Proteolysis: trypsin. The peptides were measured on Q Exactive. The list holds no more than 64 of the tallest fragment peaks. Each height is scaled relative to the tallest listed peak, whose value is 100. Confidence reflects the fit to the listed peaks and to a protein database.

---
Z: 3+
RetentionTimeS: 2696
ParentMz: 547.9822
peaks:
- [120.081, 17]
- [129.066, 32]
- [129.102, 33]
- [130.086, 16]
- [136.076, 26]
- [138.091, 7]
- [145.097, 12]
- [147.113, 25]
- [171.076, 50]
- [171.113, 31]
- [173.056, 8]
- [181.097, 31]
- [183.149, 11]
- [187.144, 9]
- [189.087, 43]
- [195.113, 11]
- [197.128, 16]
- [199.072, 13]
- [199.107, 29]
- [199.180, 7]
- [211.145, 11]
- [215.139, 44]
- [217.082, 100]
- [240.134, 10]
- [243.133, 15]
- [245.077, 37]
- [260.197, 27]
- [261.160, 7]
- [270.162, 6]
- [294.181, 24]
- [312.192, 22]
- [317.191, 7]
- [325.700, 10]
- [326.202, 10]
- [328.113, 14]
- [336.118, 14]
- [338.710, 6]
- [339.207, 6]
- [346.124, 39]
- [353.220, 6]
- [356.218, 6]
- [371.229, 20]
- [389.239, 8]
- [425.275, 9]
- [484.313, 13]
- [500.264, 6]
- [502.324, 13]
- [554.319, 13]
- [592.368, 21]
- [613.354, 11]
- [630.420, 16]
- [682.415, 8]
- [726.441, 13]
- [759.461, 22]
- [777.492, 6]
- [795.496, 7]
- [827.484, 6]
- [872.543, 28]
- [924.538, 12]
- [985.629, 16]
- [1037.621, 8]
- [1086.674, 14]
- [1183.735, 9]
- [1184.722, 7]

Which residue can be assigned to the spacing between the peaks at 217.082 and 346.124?
Observed difference: 129.042. Matching residue: glutamate (E). Residue mass: 129.043.

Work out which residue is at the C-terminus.
Lysine, i.e. K.

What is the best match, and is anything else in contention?
TDEIPTLLEKLEIK
Posterior probability: 99%

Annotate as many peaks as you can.
217.08 -> b2, 215.14 -> internal TL, 189.09 -> a2, 346.12 -> b3, 245.08 -> internal DE, 129.10 -> y1-H2O, 171.11 -> internal PT-CO, 181.10 -> internal PT-H2O, 199.11 -> internal PT, 872.54 -> y7, 260.20 -> y2, 147.11 -> y1, 294.18 -> internal IPT-H2O, 312.19 -> internal IPT, 759.46 -> y6, 592.37 -> y10++, 371.23 -> y3-H2O, 985.63 -> y8, 130.09 -> y1-NH3, 197.13 -> internal TL-H2O, 630.42 -> y5, 243.13 -> internal EI, 1086.67 -> y9, 328.11 -> b3-H2O, 502.32 -> y4, 484.31 -> y4-H2O, 554.32 -> internal PTLLE, 199.07 -> b2-H2O, 183.15 -> internal IP-CO, 211.15 -> internal IP, 425.28 -> internal IPTL, 187.14 -> internal TL-CO, 1183.74 -> y10, 389.24 -> y3, 682.42 -> internal PTLLEK, 356.22 -> internal LLE

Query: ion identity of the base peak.
m/z: 217.082 | Ion: b2 | Description: the first 2 residues (TD), charge 1+

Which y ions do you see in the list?
y1, y2, y3, y4, y5, y6, y7, y8, y9 and y10.